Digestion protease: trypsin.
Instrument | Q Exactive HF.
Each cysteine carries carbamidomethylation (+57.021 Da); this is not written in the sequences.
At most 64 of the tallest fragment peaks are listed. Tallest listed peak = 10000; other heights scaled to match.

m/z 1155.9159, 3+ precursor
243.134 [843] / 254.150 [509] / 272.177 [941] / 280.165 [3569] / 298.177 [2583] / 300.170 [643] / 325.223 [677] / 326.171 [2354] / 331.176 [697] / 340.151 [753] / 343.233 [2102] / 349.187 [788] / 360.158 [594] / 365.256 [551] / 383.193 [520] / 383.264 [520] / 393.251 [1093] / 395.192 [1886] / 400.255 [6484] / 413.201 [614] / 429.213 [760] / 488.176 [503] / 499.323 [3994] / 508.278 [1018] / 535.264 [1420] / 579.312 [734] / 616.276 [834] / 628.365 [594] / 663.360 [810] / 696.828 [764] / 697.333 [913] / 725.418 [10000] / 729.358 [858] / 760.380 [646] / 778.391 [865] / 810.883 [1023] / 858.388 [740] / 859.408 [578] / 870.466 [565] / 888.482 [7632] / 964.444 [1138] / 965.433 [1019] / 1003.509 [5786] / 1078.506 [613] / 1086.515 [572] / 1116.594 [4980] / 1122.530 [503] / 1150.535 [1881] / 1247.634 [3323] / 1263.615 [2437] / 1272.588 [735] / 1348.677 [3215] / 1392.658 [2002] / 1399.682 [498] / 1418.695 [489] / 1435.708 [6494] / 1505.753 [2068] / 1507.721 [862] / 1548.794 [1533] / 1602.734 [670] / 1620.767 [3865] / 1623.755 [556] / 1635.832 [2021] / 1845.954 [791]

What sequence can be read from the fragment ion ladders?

The precursor sits at m/z 1155.9159 with charge 3+, so the neutral mass is 3464.726 Da.

Reading from the C-terminal end, the y series starts at water plus a proton (19.018):
y? 343.233: +324.215 = a gap (residues unknown)
y? 400.255: +57.022 = G
y? 499.323: +99.068 = V
y? 628.365: +129.042 = E
y? 725.418: +97.053 = P
y? 888.482: +163.064 = Y
y? 1003.509: +115.027 = D
y? 1116.594: +113.085 = L/I
y? 1247.634: +131.040 = M
y? 1348.677: +101.043 = T
y? 1435.708: +87.031 = S
y? 1548.794: +113.086 = L/I
y? 1635.832: +87.038 = S
y? 1845.954: +210.122 = a mass that would fit L/I + P
End of the y ladder to MH+: 1619.78 = a gap (residues unknown)

In the b series, reading runs from the N-terminus and begins at a proton (1.007):
b? 349.187: +348.180 = a gap (residues unknown)
b? 535.264: +186.077 = W
b? 663.360: +128.096 = K
b? 778.391: +115.031 = D
b? 964.444: +186.053 = a mass that would fit A + D, or E + G
b? 1150.535: +186.091 = W
b? 1263.615: +113.080 = L/I
b? 1392.658: +129.043 = E
b? 1505.753: +113.095 = L/I
b? 1620.767: +115.014 = D

The steps fix {348.180}WKD{186.053}WLELD{210.122}SLSTMLDYPEVG{324.215}, where a mass stands for residues that they leave open. Any L could be I.

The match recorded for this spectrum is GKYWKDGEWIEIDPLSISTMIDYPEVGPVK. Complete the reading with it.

348.180 = GKY (calculated 348.180)
186.053 = GE (calculated 186.064)
210.122 = PL (calculated 210.137)
324.215 = PVK (calculated 324.216)
Total: 3464.721 Da calculated, 3464.726 Da from the precursor.

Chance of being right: 99%
Annotation: IE internal = 243.134, VGP internal = 254.150, WI-CO internal = 272.177, PLS-H2O internal = 280.165, PLS internal = 298.177, WI internal = 300.170, y3-H2O = 325.223, IDP internal = 326.171, b3-H2O = 331.176, y3 = 343.233, b3 = 349.187, MID internal = 360.158, PEVG internal = 383.193, y4 = 400.255, DPLS internal = 413.201, EWI internal = 429.213, DGEW internal = 488.176, y5 = 499.323, b4 = 535.264, PEVGPV internal = 579.312, y6 = 628.365, b5 = 663.360, b11++ = 696.828, b11++ isotope = 697.333, y7 = 725.418, b6-H2O = 760.380, b6 = 778.391, b13++ = 810.883, b14++ = 859.408, y8-H2O = 870.466, y8 = 888.482, b8 = 964.444, y9 = 1003.509, y10 = 1116.594, a9 = 1122.530, b9 = 1150.535, y11 = 1247.634, b10 = 1263.615, y12 = 1348.677, b11 = 1392.658, y13-NH3 = 1418.695, y13 = 1435.708, b12 = 1505.753, y14 = 1548.794, b13 = 1620.767, y15 = 1635.832, y17 = 1845.954